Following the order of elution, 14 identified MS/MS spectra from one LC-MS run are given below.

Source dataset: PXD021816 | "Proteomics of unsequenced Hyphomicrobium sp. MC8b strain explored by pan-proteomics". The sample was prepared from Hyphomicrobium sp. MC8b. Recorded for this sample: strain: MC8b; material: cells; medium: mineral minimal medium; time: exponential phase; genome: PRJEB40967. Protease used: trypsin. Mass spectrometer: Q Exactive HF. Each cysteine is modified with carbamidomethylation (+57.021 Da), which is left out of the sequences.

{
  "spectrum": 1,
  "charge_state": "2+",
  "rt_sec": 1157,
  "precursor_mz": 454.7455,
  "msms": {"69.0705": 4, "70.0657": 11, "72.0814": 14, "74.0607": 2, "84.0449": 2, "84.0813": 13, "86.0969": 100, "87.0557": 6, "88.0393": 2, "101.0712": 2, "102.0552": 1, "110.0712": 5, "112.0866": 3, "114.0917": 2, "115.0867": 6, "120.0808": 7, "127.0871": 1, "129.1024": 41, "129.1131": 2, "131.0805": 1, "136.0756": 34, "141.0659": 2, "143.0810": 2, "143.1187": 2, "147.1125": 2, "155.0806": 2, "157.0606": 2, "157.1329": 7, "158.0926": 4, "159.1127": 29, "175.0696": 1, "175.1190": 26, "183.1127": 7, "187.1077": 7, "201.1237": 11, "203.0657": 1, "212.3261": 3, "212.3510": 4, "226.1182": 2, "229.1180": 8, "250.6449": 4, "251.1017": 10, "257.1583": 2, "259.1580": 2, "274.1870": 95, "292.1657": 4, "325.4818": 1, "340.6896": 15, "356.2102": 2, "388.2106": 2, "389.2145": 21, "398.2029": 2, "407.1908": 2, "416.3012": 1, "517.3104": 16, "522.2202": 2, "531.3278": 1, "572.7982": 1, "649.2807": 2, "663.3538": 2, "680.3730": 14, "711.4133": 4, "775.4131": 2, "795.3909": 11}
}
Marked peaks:
imm(V): 72.08
imm(K-17): 84.08
imm(L/I): 86.10
imm(D): 88.04
imm(R-17): 112.09
imm(R): 129.11
imm(Y): 136.08
y1-17: 158.09
y1: 175.12
a2: 201.12
b2: 229.12
y4-17^2+: 250.64
y2-17: 257.16
y4^2+: 259.16
y2: 274.19
internal YK: 292.17
y5^2+: 340.69
y3: 389.21
y6^2+: 398.20
internal DYK: 407.19
y4: 517.31
internal DYKD: 522.22
y5: 680.37
y6: 795.39
Best hit: IDYKDVR
Reliability: 99%
Modifications: none | Theoretical neutral mass: 907.4763 Da | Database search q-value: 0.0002

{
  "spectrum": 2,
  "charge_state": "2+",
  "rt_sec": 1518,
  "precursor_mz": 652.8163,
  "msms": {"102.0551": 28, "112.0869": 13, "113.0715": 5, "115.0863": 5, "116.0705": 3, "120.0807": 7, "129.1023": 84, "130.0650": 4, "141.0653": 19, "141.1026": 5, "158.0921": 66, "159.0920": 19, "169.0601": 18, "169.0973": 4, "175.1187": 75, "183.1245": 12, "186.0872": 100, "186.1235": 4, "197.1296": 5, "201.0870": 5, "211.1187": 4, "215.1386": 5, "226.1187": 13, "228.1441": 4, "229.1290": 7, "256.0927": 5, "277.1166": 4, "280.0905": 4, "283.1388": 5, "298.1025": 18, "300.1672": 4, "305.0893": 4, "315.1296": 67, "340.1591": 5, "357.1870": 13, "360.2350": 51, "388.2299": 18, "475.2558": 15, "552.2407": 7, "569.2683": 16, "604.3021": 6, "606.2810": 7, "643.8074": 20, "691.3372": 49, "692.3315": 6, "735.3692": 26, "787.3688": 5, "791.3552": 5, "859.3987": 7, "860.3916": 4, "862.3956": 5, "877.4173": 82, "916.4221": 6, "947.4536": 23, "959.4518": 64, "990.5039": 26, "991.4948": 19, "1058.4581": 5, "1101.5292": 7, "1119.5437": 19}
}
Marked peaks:
imm(E): 102.06
imm(R-17): 112.09
a2: 158.09
imm(W): 159.09
b2-17: 169.06
y1: 175.12
b2: 186.09
internal GK: 186.12
internal AE: 201.09
b3-17: 298.10
b3: 315.13
y3: 360.24
y5: 604.30
p-18^2+: 643.81
y6: 691.34
y7-18: 859.40
y7-17: 860.39
y7: 877.42
y8: 990.50
y9-18: 1101.53
y9: 1119.54
Best hit: NAEIWSEDGKR
Reliability: 99%
Modifications: none | Theoretical neutral mass: 1303.6157 Da | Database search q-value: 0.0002

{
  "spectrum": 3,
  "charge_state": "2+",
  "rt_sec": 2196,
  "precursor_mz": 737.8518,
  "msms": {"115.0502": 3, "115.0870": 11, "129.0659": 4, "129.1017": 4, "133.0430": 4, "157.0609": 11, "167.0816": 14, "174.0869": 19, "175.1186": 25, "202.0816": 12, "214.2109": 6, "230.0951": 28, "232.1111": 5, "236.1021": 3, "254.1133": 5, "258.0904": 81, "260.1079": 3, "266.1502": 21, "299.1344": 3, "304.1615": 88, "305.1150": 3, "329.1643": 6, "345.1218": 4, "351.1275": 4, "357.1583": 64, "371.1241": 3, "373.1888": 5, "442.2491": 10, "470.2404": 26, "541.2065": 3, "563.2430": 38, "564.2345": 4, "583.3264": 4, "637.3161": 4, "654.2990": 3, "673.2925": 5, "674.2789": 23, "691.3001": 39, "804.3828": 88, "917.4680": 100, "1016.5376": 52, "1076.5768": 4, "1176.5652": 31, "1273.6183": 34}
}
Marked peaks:
imm(C(cam)): 133.04
a2: 174.09
y1: 175.12
b2: 202.08
internal PC-28: 230.10
internal CV-28: 232.11
internal PC: 258.09
internal CV: 260.11
b3: 299.13
y2: 304.16
internal SPC: 345.12
internal PCV: 357.16
internal CVI: 373.19
internal PCVI: 470.24
b5-17: 541.21
y5: 563.24
internal PCVII: 583.33
y11^2+: 637.32
y6-18: 673.29
y6-17: 674.28
y6: 691.30
y7: 804.38
y8: 917.47
y9: 1016.54
y10: 1176.57
y11: 1273.62
Best hit: NSPCVIIQGSDER
Reliability: 99%
Modifications: only the fixed ones | Theoretical neutral mass: 1473.6882 Da | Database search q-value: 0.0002

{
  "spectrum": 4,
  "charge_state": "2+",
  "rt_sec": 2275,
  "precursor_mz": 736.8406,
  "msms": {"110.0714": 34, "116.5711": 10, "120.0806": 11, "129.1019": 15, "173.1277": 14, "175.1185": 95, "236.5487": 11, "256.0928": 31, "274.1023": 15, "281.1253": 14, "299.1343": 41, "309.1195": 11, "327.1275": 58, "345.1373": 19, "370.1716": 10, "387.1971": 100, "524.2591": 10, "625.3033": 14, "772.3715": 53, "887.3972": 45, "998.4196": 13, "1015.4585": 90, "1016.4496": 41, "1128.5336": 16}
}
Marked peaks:
imm(H): 110.07
imm(F): 120.08
y1: 175.12
b3-18: 256.09
b3: 274.10
b4-18: 327.13
b4: 345.14
y3-17: 370.17
y3: 387.20
y4: 524.26
y5: 625.30
y6: 772.37
y7: 887.40
y8: 1015.46
y9: 1128.53
Best hit: EGSAIQDFTHPDR
Reliability: 99%
Modifications: none | Theoretical neutral mass: 1471.6692 Da | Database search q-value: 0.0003

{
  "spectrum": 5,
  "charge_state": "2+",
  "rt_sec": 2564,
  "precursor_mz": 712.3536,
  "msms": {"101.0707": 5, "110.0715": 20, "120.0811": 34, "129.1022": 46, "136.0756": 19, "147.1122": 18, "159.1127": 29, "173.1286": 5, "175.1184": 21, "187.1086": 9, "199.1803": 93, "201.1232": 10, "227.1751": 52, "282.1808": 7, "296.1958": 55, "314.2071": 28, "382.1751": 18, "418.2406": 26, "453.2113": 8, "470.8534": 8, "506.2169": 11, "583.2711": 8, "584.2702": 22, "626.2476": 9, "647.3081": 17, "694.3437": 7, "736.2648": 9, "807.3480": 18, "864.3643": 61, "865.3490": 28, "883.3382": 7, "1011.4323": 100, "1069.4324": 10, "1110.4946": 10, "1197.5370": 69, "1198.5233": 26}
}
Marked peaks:
imm(F): 120.08
y1-18: 129.10
y1: 147.11
internal SV-28: 159.11
internal IS-28: 173.13
internal SV: 187.11
a2: 199.18
internal IS: 201.12
b2: 227.18
b3-18: 296.20
b3: 314.21
y3: 418.24
y9^2+: 506.22
y6: 647.31
y7: 807.35
y8: 864.36
y9: 1011.43
y10: 1110.49
y11: 1197.54
Best hit: LISVFGCGGDRDK
Reliability: 99%
Modifications: only the fixed ones | Theoretical neutral mass: 1422.6925 Da | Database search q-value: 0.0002

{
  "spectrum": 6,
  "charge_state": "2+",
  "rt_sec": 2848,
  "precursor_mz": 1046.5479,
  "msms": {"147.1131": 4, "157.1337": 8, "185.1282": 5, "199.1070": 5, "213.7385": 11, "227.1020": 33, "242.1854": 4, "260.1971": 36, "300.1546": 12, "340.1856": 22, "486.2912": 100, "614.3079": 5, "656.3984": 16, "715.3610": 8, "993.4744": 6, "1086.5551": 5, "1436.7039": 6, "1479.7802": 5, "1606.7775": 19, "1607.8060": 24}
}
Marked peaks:
y1: 147.11
a2: 157.13
b2: 185.13
internal PE-28: 199.11
internal PE: 227.10
y2-18: 242.19
y2: 260.20
b3: 300.15
internal IPE: 340.19
y4: 486.29
b6: 614.31
y6: 656.40
b7: 715.36
y10: 1086.56
b13: 1436.70
b15: 1606.78
Best hit: ALDEGKTKYTDVDGIPELK
Reliability: 99%
Modifications: none | Theoretical neutral mass: 2091.0736 Da | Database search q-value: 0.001

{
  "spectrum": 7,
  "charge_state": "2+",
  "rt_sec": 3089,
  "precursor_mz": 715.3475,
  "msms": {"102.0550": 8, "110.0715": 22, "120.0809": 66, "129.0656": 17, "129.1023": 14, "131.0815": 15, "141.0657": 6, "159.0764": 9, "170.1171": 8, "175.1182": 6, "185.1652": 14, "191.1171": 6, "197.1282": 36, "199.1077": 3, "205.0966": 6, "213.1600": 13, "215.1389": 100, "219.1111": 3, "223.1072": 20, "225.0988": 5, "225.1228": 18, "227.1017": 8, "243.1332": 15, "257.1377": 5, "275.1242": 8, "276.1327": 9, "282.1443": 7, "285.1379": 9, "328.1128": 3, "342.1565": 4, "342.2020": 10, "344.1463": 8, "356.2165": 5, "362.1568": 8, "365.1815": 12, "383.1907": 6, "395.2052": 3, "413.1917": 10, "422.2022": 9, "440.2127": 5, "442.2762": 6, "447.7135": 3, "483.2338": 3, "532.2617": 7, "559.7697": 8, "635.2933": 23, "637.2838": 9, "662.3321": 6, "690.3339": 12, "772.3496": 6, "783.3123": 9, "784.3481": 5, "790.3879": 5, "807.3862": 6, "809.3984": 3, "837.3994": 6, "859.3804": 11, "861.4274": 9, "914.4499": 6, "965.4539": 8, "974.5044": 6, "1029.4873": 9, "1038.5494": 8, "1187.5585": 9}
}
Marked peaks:
a1: 102.06
imm(H): 110.07
imm(F): 120.08
internal GA: 129.07
internal GT-28: 131.08
internal GT-18: 141.07
internal GT: 159.08
internal AF-28: 191.12
y2-18: 205.10
a2: 215.14
internal AF: 219.11
y2: 223.11
internal SH: 225.10
b2-18: 225.12
b2: 243.13
internal HH: 275.12
y3-18: 276.13
b3-18: 282.14
internal HFG: 342.16
internal SHH-18: 344.15
internal SHH: 362.16
b4-18: 383.19
internal GISH: 395.21
internal HFGA: 413.19
b5-18: 440.21
b11-18^2+: 559.77
y6: 635.29
y7: 772.35
y8: 859.38
b9-18: 914.45
y10: 1029.49
y12: 1187.56
Best hit: EIGTGISHHFGAFG
Reliability: 90%
Modifications: none | Theoretical neutral mass: 1428.6786 Da | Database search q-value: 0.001

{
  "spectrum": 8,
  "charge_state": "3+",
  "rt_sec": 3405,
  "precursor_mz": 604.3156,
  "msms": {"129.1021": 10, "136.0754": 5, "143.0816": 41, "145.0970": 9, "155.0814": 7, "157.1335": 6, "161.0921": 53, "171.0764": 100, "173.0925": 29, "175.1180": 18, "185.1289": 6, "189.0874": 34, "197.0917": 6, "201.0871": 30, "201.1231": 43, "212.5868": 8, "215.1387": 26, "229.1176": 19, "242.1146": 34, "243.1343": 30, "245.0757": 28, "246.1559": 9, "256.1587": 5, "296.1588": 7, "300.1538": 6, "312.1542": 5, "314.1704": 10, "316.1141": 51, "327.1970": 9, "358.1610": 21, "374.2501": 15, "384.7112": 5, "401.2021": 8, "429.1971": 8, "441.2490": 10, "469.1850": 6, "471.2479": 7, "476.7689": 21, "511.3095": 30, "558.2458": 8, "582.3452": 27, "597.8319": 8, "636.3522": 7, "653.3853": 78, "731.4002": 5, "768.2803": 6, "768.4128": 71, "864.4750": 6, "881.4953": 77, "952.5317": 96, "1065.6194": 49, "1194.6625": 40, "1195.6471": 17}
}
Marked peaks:
internal AA: 143.08
internal TA-28: 145.10
internal TA-18: 155.08
internal LA-28: 157.13
a2: 161.09
b2-18: 171.08
internal TA: 173.09
y1: 175.12
internal LA: 185.13
b2: 189.09
internal AE: 201.09
internal DI-28: 201.12
internal IE-28: 215.14
internal DI: 229.12
b3-18: 242.11
internal IE: 243.13
internal ED: 245.08
y2: 246.16
y4^2+: 256.16
internal ELA-18: 296.16
internal ALD: 300.15
internal ELA: 314.17
internal AED: 316.11
y6^2+: 327.20
internal EDI: 358.16
y3: 374.25
y7^2+: 384.71
internal AEDI: 429.20
y8^2+: 441.25
internal DIEL: 471.25
y9^2+: 476.77
y4: 511.31
y5: 582.35
y11^2+: 597.83
y6-17: 636.35
y6: 653.39
y7: 768.41
y8-17: 864.48
y8: 881.50
y9: 952.53
y10: 1065.62
y11: 1194.66
Best hit: STAEDIELALDAAHKAR
Reliability: 99%
Modifications: none | Theoretical neutral mass: 1809.9221 Da | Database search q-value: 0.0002

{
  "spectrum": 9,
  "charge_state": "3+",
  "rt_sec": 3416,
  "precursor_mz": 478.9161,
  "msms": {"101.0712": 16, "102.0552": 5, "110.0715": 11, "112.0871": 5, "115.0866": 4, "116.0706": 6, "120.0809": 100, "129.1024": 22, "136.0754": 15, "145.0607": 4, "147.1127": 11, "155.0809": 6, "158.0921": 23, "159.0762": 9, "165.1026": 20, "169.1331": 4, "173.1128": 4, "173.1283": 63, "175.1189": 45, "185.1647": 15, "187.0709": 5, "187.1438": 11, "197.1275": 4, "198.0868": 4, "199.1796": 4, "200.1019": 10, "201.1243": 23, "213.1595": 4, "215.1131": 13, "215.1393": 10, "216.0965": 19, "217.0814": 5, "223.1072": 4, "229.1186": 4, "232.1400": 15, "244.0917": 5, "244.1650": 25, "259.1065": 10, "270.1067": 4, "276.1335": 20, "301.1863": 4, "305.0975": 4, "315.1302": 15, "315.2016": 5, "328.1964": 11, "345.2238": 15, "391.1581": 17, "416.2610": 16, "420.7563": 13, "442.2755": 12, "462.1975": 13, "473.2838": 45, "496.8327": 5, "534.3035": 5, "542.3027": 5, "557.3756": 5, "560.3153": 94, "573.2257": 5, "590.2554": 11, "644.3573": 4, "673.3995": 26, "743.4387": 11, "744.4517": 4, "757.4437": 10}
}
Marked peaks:
imm(Q): 101.07
imm(R-17): 112.09
imm(F): 120.08
internal SG: 145.06
y1-17: 158.09
internal DA-28: 159.08
y3^2+: 173.11
internal LS-28: 173.13
y1: 175.12
internal DA: 187.07
internal TL-28: 187.14
internal TL-18: 197.13
internal SGA-18: 198.09
internal AQ: 200.10
internal LS: 201.12
y2-17: 215.11
internal TL: 215.14
internal SGA: 216.10
y2: 232.14
internal QD: 244.09
b2-17: 259.11
b2: 276.13
internal QDA: 315.13
y3-17: 328.20
y3: 345.22
b3: 391.16
y4: 416.26
b4: 462.20
y5: 473.28
y6-18: 542.30
y6: 560.32
b5-17: 573.23
b5: 590.26
y7: 673.40
Best hit: FQDAQATLSGALGR
Reliability: 99%
Modifications: none | Theoretical neutral mass: 1433.7263 Da | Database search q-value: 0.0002

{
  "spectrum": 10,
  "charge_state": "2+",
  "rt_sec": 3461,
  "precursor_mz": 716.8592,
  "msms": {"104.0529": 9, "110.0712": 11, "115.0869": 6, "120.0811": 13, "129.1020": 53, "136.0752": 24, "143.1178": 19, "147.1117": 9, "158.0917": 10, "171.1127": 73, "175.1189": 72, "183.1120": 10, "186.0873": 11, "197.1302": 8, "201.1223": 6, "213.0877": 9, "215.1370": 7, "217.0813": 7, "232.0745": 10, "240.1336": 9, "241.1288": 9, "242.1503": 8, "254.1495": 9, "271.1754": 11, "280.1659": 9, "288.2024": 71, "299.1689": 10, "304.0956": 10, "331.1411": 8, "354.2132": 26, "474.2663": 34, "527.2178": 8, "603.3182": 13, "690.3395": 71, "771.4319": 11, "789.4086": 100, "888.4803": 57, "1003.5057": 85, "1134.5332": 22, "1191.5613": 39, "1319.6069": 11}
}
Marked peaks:
imm(M): 104.05
a2: 143.12
y1-17: 158.09
b2: 171.11
y1: 175.12
internal GAG: 186.09
internal SE: 217.08
b3: 242.15
y2-17: 271.18
y2: 288.20
b4: 299.17
internal GMD: 304.10
y4: 474.27
b6-18: 527.22
y5: 603.32
y6: 690.34
y7: 789.41
y8: 888.48
y9: 1003.51
y10: 1134.53
y11: 1191.56
y13: 1319.61
Best hit: LGAGMDVVSEGELR
Reliability: 99%
Modifications: none | Theoretical neutral mass: 1431.7028 Da | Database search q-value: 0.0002

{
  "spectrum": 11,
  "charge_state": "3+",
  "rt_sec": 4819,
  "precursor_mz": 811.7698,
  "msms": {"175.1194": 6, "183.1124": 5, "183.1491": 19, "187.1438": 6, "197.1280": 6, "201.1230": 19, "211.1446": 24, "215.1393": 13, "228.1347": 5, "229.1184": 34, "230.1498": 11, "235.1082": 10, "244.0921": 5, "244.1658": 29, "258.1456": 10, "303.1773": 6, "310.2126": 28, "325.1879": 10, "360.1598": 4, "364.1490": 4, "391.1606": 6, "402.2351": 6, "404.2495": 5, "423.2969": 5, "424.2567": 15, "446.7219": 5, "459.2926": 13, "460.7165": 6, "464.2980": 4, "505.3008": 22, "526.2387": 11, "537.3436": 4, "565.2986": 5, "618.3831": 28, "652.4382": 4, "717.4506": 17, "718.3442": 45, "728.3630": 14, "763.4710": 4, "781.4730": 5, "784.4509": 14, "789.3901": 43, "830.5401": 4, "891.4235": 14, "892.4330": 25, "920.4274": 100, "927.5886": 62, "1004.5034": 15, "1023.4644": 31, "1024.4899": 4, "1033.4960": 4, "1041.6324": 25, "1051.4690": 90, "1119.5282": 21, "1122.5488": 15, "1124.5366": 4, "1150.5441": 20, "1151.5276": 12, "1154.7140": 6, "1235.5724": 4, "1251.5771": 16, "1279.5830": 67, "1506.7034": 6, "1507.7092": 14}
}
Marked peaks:
internal PL-28: 183.15
internal IT-28: 187.14
internal IT-18: 197.13
internal PL: 211.14
internal IT: 215.14
internal IN: 228.13
internal TK: 230.15
y2-18: 258.15
internal PLV: 310.21
internal INP: 325.19
internal MVE: 360.16
y3: 404.25
internal PLVI: 423.30
internal NPLV: 424.26
b8^2+: 460.72
y8^2+: 464.30
y4: 505.30
b9^2+: 526.24
y5: 618.38
internal PLVITK: 652.44
y6: 717.45
b7: 789.39
y7: 830.54
a8: 892.43
b8: 920.43
y8: 927.59
y9: 1041.63
b9: 1051.47
a10: 1122.55
b10: 1150.54
y10: 1154.71
b11: 1279.58
b13: 1506.70
Best hit: AFRDLDAMMVEINPLVITKEK
Reliability: 99%
Modifications: none | Theoretical neutral mass: 2432.2807 Da | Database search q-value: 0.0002
Further peaks fit a co-eluting peptide: IDFQDLYYYSAPK (2+, m/z 811.89): b2 229.12, y2 244.17, y4 402.24, y5 565.30, y6 728.36, y7 891.42, y8 1004.50

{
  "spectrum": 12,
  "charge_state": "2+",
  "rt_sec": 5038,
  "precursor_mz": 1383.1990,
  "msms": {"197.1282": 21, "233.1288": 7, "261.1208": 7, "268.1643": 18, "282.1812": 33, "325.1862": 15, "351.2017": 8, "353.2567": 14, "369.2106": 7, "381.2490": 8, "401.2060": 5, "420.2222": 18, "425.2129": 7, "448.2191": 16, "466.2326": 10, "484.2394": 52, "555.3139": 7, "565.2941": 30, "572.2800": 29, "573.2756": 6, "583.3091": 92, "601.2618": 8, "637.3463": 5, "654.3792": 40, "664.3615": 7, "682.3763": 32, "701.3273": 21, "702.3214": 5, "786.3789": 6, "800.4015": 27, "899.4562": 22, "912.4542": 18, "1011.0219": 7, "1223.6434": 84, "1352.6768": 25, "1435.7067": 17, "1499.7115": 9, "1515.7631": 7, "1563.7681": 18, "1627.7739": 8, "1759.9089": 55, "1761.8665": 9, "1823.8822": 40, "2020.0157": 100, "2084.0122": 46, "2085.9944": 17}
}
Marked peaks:
b2: 197.13
internal PY-28: 233.13
internal PY: 261.12
b3: 268.16
internal PAL: 282.18
internal PVQ: 325.19
a4: 353.26
internal PALS: 369.21
b4: 381.25
y3: 425.21
internal PALSD: 484.24
a6: 555.31
b6-18: 565.29
y4: 572.28
b6: 583.31
internal PVQM[Oxidation]E: 601.26
a7: 654.38
b7-18: 664.36
b7: 682.38
y5: 701.33
y6: 800.40
y7: 899.46
y15^2+: 912.45
y10: 1223.64
y11: 1352.68
y12: 1499.71
y13-64: 1563.77
y13: 1627.77
y15-64: 1759.91
y15: 1823.88
y17-64: 2020.02
y17: 2084.01
Best hit: VPALSDVPYPVQM[Oxidation]EPNLVVEFYSR
Reliability: 99%
Modifications: oxidation on M13 | Theoretical neutral mass: 2764.3782 Da | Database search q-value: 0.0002

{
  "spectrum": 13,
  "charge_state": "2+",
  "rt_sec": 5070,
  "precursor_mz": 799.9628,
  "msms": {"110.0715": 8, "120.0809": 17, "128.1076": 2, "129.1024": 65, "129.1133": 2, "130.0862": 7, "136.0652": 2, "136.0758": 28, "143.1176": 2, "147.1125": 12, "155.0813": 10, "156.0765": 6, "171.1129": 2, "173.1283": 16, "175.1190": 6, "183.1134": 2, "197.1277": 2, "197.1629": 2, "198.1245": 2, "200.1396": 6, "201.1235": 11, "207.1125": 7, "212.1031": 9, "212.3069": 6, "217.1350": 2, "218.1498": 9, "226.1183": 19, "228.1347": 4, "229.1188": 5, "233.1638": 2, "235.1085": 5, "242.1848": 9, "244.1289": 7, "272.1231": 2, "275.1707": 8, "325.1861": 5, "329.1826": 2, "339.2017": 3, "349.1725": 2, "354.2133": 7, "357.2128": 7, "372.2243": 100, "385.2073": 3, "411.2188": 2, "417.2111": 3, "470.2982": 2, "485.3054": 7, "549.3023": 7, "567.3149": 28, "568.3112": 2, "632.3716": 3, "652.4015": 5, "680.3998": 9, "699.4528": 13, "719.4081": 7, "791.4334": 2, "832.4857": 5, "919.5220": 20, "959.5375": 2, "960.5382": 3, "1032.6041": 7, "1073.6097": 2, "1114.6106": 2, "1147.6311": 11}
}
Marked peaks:
imm(F): 120.08
y1-18: 129.10
y1-17: 130.09
y1: 147.11
internal PG: 155.08
a2: 183.11
y2-18: 200.14
y2-17: 201.12
internal SF-28: 207.11
y2: 218.15
internal PGA: 226.12
internal DI: 229.12
internal SF: 235.11
internal LK: 242.18
internal KD: 244.13
y3: 275.17
internal LPGA: 339.20
y4-18: 354.21
internal LKD: 357.21
y4: 372.22
internal LKDI: 470.30
y5: 485.31
b5-18: 549.30
b5: 567.31
y6: 632.37
a6: 652.40
b6: 680.40
y7: 719.41
y8: 832.49
y9: 919.52
y10: 1032.60
b10: 1114.61
y11: 1147.63
Best hit: [Gln->pyro-Glu]-QVLKDISLSFLPGAK
Reliability: 99%
Modifications: cyclisation to pyroglutamate on the N-terminus | Theoretical neutral mass: 1597.9079 Da | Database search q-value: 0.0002

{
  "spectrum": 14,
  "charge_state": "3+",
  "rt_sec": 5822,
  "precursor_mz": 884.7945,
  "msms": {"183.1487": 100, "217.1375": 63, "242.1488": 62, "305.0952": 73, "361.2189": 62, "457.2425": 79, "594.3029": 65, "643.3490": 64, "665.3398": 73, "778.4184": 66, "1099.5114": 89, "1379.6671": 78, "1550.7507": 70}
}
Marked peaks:
a2: 183.15
internal ALG: 242.15
y3: 457.24
y4: 594.30
b6: 643.35
y5: 665.34
y6: 778.42
y11: 1379.67
Best hit: LPVTTMLYALGLDDEEILAHFYK
Reliability: 90%
Modifications: none | Theoretical neutral mass: 2651.3557 Da | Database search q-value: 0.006